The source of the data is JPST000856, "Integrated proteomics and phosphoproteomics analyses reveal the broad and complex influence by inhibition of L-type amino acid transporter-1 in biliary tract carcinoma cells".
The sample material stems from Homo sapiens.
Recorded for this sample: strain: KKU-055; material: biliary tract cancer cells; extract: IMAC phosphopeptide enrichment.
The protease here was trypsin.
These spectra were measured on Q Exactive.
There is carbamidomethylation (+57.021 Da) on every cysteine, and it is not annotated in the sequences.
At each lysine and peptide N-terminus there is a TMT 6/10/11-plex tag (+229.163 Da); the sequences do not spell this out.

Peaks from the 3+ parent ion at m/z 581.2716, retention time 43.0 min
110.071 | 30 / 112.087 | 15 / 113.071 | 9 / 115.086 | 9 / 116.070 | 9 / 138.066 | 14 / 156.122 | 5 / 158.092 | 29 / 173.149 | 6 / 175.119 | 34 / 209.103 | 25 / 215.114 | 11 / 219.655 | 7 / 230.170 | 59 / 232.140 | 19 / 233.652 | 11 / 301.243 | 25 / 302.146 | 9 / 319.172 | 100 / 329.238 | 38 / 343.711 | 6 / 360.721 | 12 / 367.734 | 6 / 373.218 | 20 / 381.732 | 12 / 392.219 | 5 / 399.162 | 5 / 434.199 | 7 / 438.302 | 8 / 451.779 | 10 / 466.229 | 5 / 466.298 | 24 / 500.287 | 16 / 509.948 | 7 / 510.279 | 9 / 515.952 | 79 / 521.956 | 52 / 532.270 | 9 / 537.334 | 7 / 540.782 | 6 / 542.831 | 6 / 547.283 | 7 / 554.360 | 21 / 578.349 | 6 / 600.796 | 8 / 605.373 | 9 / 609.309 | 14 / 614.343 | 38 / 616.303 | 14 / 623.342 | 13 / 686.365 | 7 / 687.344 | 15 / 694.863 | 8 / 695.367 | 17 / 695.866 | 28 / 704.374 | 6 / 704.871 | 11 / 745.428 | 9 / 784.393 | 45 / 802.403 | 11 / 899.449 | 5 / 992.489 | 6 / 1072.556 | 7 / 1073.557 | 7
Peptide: VHAS(ph)RPAS(ph)LDSGR (99%)
Molecular formula: C63[13C]4H115N22[15N]O27P2; Matched intensity: 50%; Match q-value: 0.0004; Protein: Girdin (CCDC88A, Q3V6T2); Species: Homo sapiens; Residues the ladder does not order: S4-S8
Fragment annotation:
175.119,y1 +R
232.140,y2 +G
319.172,y3 +S
434.199,y4 +D
547.283,y5 +L
329.238,b1 +V
466.298,b2 +H
233.652,b2^2+
537.334,b3 +A
158.092,y1-NH3
215.114,y2-NH3
302.146,y3-NH3
616.303,y6-H3PO4
687.344,y7-H3PO4
784.393,y8-H3PO4
381.732,b5-H3PO4^2+
301.243,a1
438.302,a2
209.103,internal-HA
110.071,imm. H
112.087,imm. R-NH3
230.170,whole tag